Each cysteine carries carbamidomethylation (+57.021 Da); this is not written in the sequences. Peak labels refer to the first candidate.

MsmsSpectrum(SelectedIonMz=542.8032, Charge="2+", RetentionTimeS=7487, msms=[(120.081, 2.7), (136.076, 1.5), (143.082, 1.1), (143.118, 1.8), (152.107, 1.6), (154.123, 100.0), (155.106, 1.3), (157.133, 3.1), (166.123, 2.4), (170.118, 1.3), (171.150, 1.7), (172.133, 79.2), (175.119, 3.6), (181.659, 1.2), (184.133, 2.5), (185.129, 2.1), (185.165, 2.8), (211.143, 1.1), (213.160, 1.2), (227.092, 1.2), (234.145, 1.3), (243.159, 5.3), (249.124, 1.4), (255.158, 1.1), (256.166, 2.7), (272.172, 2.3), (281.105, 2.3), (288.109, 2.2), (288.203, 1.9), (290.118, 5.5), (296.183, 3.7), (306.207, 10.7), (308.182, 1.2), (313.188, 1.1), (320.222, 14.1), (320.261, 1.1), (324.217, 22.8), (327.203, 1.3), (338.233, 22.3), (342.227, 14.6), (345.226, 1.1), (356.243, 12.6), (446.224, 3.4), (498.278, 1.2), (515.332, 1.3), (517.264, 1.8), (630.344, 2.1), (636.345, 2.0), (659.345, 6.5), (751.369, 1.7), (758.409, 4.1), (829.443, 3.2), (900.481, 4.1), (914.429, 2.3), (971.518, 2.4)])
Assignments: y2 +SK (234.145), y4 +PD (446.224), y5 +A (517.264), y6 +L (630.344), y7 +Q (758.409), y8 +A (829.443), b2 +AA (143.082), b3 +L (256.166), b4 +A (327.203), y10-H2O 2+ (498.278)
Assignment: AALAQLAPDSK [probable, 90%]
Calculated mass: 1083.5924 Da; Precursor mass error: -0.5 ppm; Matched intensity: 6%; Bonds covered: 7 of 10; Species: Mycobacterium tuberculosis; Measured neutral mass: 1083.592 Da

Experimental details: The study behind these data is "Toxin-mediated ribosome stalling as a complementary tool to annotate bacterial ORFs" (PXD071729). The sample derives from Mycobacterium tuberculosis H37Rv. The digestion used trypsin. Which instrument? Orbitrap Eclipse.